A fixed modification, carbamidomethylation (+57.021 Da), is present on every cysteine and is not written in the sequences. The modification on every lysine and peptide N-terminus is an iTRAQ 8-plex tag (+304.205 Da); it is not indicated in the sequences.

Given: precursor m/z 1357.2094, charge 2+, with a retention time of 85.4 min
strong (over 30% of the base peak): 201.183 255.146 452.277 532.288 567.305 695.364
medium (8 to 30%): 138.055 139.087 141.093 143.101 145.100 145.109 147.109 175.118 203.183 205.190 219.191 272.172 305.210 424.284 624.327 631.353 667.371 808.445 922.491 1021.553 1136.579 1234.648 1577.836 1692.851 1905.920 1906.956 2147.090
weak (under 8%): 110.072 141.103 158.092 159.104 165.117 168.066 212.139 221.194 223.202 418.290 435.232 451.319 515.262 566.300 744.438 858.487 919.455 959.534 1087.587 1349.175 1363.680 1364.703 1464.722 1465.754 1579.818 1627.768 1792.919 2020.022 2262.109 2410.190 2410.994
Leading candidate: FDGALNVDLTEFQTNLVPYPR, 0.99
Modified residues: only the fixed ones
Molecular formula: C117[13C]7H189N30[15N]O37
Error: -0.9 ppm
Backbone bonds with an ion: 20 of 20
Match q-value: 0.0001
Observed mass: 2712.404 Da
Peak annotations:
158.092,y1-NH3+
175.118,y1+
255.146,y2-NH3+
272.172,y2+
305.210,intact tag
424.284,a1+
435.232,y3+
452.277,b1+
515.262,y4-NH3+
532.288,y4+
567.305,b2+
624.327,b3+
631.353,y5+
667.371,a4+
695.364,b4+
744.438,y6+
808.445,b5+
858.487,y7+
922.491,b6+
959.534,y8+
1021.553,b7+
1087.587,y9+
1136.579,b8+
1234.648,y10+
1363.680,y11+
1464.722,y12+
1577.836,y13+
1692.851,y14+
2147.090,y19+
2262.109,y20+

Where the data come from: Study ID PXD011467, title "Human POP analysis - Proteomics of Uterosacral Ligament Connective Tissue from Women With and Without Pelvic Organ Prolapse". Species sampled: Homo sapiens. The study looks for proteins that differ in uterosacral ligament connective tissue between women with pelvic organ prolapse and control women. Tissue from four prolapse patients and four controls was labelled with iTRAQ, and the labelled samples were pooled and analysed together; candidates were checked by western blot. The sample: material: uterosacral ligament connective tissue. Digestion was done with trypsin. Spectra from Q Exactive.